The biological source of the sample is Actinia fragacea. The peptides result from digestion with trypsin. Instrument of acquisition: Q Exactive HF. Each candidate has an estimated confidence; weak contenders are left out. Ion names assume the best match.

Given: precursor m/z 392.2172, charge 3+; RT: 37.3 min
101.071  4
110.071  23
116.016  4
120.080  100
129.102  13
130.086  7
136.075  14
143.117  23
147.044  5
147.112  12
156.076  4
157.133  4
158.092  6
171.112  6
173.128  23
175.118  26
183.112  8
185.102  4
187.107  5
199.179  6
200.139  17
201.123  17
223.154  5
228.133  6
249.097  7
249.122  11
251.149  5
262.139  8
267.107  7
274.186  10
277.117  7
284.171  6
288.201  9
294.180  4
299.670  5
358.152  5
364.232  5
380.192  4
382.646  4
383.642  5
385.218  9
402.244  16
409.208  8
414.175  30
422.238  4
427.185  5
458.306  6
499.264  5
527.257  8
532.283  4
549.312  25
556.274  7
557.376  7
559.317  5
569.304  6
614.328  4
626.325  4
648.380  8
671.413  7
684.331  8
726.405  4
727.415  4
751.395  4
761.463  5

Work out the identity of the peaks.
101.07 = imm(Q); 110.07 = imm(H); 120.08 = imm(F); 158.09 = y1-NH3; 175.12 = y1; 200.14 = internal QV-CO; 223.15 = internal HI-CO; 228.13 = internal QV; 249.10 = internal EH-H2O; 249.12 = a2; 251.15 = internal HI; 267.11 = internal EH; 274.19 = y2; 277.12 = b2; 380.19 = internal EHI; 385.22 = y3-NH3; 402.24 = y3; 414.18 = b3; 499.26 = a4; 527.26 = b4; 532.28 = y4-NH3; 549.31 = y4; 626.33 = b5; 648.38 = y5; 761.46 = y6

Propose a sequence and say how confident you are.
FEHIVFQVR (prob. 0.99)

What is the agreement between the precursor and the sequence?
Compared with the calculated m/z (392.2171), the error amounts to +0.2 ppm.